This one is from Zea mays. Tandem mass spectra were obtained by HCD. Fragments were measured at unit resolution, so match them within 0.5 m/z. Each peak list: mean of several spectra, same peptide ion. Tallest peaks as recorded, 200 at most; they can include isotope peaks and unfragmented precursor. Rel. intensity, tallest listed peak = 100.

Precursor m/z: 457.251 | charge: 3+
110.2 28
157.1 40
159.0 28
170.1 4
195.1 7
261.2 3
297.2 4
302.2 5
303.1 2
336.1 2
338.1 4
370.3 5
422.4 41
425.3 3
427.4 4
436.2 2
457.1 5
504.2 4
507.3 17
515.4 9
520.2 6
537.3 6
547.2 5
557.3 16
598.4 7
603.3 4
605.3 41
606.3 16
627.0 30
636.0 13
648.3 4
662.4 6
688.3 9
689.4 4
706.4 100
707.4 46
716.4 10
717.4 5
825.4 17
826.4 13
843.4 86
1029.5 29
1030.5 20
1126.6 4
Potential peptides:
* VGSPWHTVLFAR [firm]
Mods: none; Calculated monoisotopic mass: 1368.7303 Da; Intensity explained: 78%; Order not shown by the fragments: V8-R12
Fragment assignments:
y5: 605.3
y6: 706.4
y7: 843.4
y7^2: 422.4
y8: 1029.5
y8^2: 515.4
y9: 1126.6
y11^2: 636.0
b2: 157.1
y6-H2O: 688.3
y7-H2O: 825.4
y11-H2O^2: 627.0
imm(H): 110.2
imm(W): 159.0
y5 iso1: 606.3
y6 iso1: 707.4
y8 iso1: 1030.5